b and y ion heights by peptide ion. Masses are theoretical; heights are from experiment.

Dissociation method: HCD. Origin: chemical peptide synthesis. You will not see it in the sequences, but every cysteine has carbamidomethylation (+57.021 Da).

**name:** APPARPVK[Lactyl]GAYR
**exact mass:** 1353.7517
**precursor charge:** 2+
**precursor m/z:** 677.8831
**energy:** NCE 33
m/e        Int.       label
--------------------------------
169.10     42         b2
175.12     65         y1
266.15     5          b3
337.19     6          b4
338.18     4          y2
409.22     2          y3
466.24     5          y4
473.78     5          b9++
493.29     24         b5
509.30     5          b10++
509.79     7          y8++
593.84     24         y10++
642.36     26         y11++
666.36     10         y5
689.41     6          b7
862.48     100        y7
889.53     8          b8
946.55     8          b9
1017.58    17         b10
1018.58    7          y8
1180.65    30         b11
1186.67    10         y10

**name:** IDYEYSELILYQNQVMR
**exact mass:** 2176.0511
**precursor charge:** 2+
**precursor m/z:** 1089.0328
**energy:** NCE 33
m/e        Int.       label
--------------------------------
175.12     62         y1
229.12     20         b2
306.16     11         y2
392.18     14         b3
521.22     15         b4
647.33     24         y5
775.39     27         y6
938.45     83         y7
1051.54    100        y8
1164.62    66         y9
1277.70    29         y10
1493.78    43         y12
1656.84    19         y13

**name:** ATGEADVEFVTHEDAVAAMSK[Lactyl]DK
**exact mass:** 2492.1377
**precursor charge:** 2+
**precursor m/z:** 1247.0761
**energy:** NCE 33
m/e        Int.       label
--------------------------------
262.14     47         y2
462.26     42         y3
545.22     42         b6
549.29     100        y4
751.37     81         y6
822.40     93         y7
1107.54    63         y10
1236.58    47         y11
1373.64    86         y12
1474.68    98         y13

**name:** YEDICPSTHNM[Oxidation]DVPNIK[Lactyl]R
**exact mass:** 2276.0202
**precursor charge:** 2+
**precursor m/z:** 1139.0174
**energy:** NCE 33
m/e        Int.       label
--------------------------------
175.12     30         y1
293.11     20         b2
375.24     12         y2
408.14     78         b3
521.22     7          b4
699.41     100        y5
798.48     65         y6
798.89     35         y13++
913.51     13         y7
1174.59    25         y9
1311.65    10         y10
1596.78    32         y13

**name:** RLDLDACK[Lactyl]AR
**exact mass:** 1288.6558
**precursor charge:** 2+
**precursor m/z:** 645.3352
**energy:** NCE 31
m/e        Int.       label
--------------------------------
175.12     100        y1
246.16     3          y2
270.19     11         b2
307.17     1          b5++
385.22     16         b3
498.30     1          b4
510.74     1          y8++
606.30     1          y4
613.33     25         b5
677.34     1          y5
684.37     4          b6
792.37     4          y6
1044.51    2          b8

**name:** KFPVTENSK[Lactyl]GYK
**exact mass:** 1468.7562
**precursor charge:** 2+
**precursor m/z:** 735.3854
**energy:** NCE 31
m/e        Int.       label
--------------------------------
147.11     18         y1
276.17     42         b2
310.18     3          y2
351.69     6          b6++
367.20     13         y3
449.22     12         y7++
452.23     31         b8++
567.31     11         y4
573.34     2          b5
597.80     68         y10++
654.35     2          y5
671.34     90         y11++
702.38     1          b6
768.39     7          y6
897.43     25         y7
903.46     6          b8
998.48     39         y8
1097.55    30         y9
1194.60    100        y10
1341.67    3          y11

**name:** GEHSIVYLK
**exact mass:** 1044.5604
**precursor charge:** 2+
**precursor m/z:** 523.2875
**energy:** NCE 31
m/e        Int.       label
--------------------------------
147.11     100        y1
187.07     17         b2
260.20     35         y2
312.16     10         b6++
324.13     26         b3
393.69     6          b7++
411.16     20         b4
423.26     39         y3
430.26     50         y7++
494.78     2          y8++
522.33     24         y4
524.25     49         b5
623.31     33         b6
635.41     7          y5
722.44     26         y6
786.38     23         b7
859.50     8          y7
899.46     1          b8

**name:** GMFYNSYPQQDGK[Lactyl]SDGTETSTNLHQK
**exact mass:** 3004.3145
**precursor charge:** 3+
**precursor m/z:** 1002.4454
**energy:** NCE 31
m/e        Int.       label
--------------------------------
147.11     6          y1
189.07     7          b2
275.17     6          y2
336.14     29         b3
464.75     2          y8++
499.20     8          b4
525.31     5          y4
529.27     5          y9++
579.79     1          y10++
608.30     3          y11++
613.24     4          b5
639.36     2          y5
700.28     2          b6
709.33     15         y13++
740.40     7          y6
809.39     4          y14++
827.44     10         y7
837.90     4          y15++
863.34     4          b7
895.41     1          y16++
924.38     2          b16++
928.48     7          y8
959.44     13         y17++
960.39     1          b8
1023.47    1          y18++
1039.43    1          b18++
1057.53    6          y9
1072.00    100        y19++
1153.53    16         y20++
1158.57    3          y10
1197.05    13         y21++
1215.60    14         y11
1254.07    15         y22++
1330.62    3          y12
1335.60    7          y23++
1388.56    1          b12
1409.13    2          y24++
1417.66    7          y13
1588.67    1          b13
1617.77    1          y14
1674.79    5          y15
1789.82    1          y16

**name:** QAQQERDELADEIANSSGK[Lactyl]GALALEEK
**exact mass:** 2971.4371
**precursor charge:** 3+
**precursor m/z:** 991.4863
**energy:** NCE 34
m/e        Int.       label
--------------------------------
147.11     51         y1
200.10     18         b2
276.16     52         y2
405.20     41         y3
493.22     17         b8++
518.28     51         y4
549.76     23         b9++
589.32     63         y5
642.79     29         b11++
702.40     45         y6
707.32     46         b12++
773.44     18         y7
830.46     100        y8
985.43     43         b8
1087.60    51         y10
1098.52    59         b9
1169.55    26         b10
1174.63    55         y11
1261.66    48         y12
1284.58    41         b11
1375.71    46         y13
1413.62    62         b12
1446.74    40         y14
1526.71    22         b13

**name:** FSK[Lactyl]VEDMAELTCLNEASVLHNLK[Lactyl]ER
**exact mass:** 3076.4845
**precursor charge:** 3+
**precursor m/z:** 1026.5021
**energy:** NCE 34
m/e        Int.       label
--------------------------------
175.12     41         y1
235.11     8          b2
304.16     18         y2
434.74     6          y6++
435.22     83         b3
491.28     4          y7++
504.28     28         y3
534.29     20         b4
617.36     22         y4
619.85     5          y10++
663.33     6          b5
731.40     59         y5
741.39     10         y12++
797.93     14         y13++
868.46     99         y6
981.55     100        y7
1080.62    32         y8
1167.65    75         y9
1238.69    69         y10
1323.61    9          b11
1367.73    26         y11
1481.77    75         y12
1594.85    28         y13

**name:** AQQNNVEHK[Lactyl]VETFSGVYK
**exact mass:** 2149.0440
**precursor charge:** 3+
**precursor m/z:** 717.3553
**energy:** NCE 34
m/e        Int.       label
--------------------------------
147.11     51         y1
200.10     92         b2
310.18     100        y2
328.16     13         b3
409.24     9          y3
466.27     27         y4
553.30     37         y5
561.27     4          b9++
683.85     25         y11++
700.37     40         y6
748.38     5          y12++
797.91     12         y13++
801.41     41         y7
854.93     16         y14++
911.95     33         y15++
930.46     75         y8
975.98     21         y16++
1029.53    65         y9
1220.60    5          b10
1229.64    40         y10
1366.70    37         y11
1495.74    19         y12

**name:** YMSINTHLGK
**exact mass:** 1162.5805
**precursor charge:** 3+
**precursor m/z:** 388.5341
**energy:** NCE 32
m/e        Int.       label
--------------------------------
147.11     53         y1
204.13     34         y2
227.64     3          y4++
295.11     6          b2
317.22     16         y3
335.19     9          y6++
382.14     2          b3
391.73     13         y7++
424.19     2          b7++
435.25     32         y8++
454.28     29         y4
500.77     4          y9++
555.32     16         y5
669.37     100        y6
782.45     15         y7
869.48     32         y8

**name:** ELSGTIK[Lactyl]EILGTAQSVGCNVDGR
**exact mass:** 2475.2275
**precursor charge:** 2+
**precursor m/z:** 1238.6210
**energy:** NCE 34
m/e        Int.       label
--------------------------------
175.12     100        y1
232.14     81         y2
243.13     33         b2
330.17     78         b3
777.33     32         y7